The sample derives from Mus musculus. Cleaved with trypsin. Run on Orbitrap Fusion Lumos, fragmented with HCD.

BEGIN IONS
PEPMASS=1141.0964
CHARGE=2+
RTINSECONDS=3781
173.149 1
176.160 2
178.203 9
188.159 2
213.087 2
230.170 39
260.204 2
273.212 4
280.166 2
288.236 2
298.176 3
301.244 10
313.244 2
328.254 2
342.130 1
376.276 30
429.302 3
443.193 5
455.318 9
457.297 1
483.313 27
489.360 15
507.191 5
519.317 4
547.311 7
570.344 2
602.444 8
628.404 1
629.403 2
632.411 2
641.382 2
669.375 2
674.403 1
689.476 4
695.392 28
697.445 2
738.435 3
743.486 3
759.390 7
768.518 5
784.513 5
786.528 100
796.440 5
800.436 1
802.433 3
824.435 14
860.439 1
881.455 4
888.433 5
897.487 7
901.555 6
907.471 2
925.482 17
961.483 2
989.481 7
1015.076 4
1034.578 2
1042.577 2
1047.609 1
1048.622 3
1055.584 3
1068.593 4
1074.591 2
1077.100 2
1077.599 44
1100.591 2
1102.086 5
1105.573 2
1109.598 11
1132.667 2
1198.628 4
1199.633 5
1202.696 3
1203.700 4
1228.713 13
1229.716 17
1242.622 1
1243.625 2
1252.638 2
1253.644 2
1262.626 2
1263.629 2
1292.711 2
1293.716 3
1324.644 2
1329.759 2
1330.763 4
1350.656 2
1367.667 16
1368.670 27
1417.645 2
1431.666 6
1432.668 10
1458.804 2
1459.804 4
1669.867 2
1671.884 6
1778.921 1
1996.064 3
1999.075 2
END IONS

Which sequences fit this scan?
[Acetyl]-M[Oxidation]K[TMT6plex]PDETPM[Oxidation]FDPSLLK[TMT6plex] - confident, 99%

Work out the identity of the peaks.
y1 at 376.276, y2 at 489.360, y3 at 602.444, y4 at 689.476, y5 at 786.528, y6 at 901.555, y7 at 1048.622, y9 at 1292.711, b2 at 547.311, b4 at 759.390, b5 at 888.433, b6 at 989.481, y5-H2O at 768.518, y9-CH4SO at 1228.713, y10-CH4SO at 1329.759, y11-CH4SO at 1458.804, b2-CH4SO at 483.313, b4-CH4SO at 695.392, b5-CH4SO at 824.435, b6-CH4SO at 925.482, b10-CH4SO at 1431.666, a2 at 519.317, a5 at 860.439, a6 at 961.483, internal-PSL-H2O at 280.166, internal-PSL at 298.176, internal-PDE at 342.130, internal-PM[Oxidation]FD at 507.191, internal-K[TMT6plex]PD at 570.344, tag ion at 230.170, y9-CH4SO 13C at 1229.716, b10-CH4SO 13C at 1432.668, y11-CH4SO 13C at 1459.804

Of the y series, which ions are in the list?
y1, y2, y3, y4, y5, y6, y7 and y9.

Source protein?
Glucosamine 6-phosphate N-acetyltransferase (Gnpnat1, Q9JK38), residues 1 to 15.